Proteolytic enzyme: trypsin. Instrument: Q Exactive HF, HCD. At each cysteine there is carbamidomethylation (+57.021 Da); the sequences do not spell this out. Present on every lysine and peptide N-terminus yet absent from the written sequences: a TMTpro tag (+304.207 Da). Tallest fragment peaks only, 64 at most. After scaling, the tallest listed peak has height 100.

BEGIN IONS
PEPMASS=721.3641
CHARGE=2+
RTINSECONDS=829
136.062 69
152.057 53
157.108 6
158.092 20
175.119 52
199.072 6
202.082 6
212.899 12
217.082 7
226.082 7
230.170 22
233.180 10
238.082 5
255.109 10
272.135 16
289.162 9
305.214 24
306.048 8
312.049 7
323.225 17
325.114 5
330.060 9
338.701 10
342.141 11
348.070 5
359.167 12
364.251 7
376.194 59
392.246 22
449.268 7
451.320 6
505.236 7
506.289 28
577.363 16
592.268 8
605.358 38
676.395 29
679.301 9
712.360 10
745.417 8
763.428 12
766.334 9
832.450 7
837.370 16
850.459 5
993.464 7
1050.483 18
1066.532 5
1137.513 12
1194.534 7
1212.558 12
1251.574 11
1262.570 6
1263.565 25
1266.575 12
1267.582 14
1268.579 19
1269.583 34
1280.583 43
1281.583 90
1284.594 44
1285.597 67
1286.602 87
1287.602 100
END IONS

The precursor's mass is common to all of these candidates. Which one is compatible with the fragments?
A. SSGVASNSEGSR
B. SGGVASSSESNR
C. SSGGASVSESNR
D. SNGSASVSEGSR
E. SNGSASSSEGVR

Answer: B, SGGVASSSESNR. b and y ions that find a matching peak: 3 for A, 18 for B, 9 for C, 4 for D and 4 for E.

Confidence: very strong, 99%
Peak assignments:
157.108  y1-H2O
158.092  y1-NH3
175.119  y1
272.135  y2-NH3
289.162  y2
305.214  whole tag
359.167  y3-NH3
364.251  a1
376.194  y3
392.246  b1
449.268  b2
505.236  y4
506.289  b3
577.363  a4
592.268  y5
605.358  b4
676.395  b5
679.301  y6
712.360  precursor-H2O(2+)
745.417  b6-H2O
763.428  b6
766.334  y7
832.450  b7-H2O
837.370  y8
850.459  b7
993.464  y10
1050.483  y11
1066.532  b9